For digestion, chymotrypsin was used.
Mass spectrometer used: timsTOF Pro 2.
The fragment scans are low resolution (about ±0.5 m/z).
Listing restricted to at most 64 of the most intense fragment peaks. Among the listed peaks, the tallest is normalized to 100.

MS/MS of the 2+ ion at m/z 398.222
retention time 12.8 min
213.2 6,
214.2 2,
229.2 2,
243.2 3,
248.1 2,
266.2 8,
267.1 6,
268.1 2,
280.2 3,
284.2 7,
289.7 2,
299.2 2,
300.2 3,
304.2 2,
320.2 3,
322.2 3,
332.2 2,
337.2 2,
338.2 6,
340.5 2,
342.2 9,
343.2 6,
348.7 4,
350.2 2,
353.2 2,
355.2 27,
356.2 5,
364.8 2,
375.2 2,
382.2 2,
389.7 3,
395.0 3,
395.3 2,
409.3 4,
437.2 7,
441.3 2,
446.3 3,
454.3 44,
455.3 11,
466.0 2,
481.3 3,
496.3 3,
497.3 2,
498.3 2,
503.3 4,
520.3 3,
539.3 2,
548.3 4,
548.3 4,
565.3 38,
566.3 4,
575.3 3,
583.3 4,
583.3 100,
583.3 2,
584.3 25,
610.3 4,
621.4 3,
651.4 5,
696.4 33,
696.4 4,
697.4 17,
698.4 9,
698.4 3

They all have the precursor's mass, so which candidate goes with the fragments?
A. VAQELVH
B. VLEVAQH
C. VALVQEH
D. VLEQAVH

Select B (VLEVAQH).

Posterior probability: 0.99
Annotation: b2 = 213.2 | y2-H2O = 266.2 | y2 = 284.2 | y3-H2O = 337.2 | y3-NH3 = 338.2 | b3 = 342.2 | y3 = 355.2 | y3 iso1 = 356.2 | y4-NH3 = 437.2 | b4 = 441.3 | y4 = 454.3 | y4 iso1 = 455.3 | y5 = 583.3 | y6 = 696.4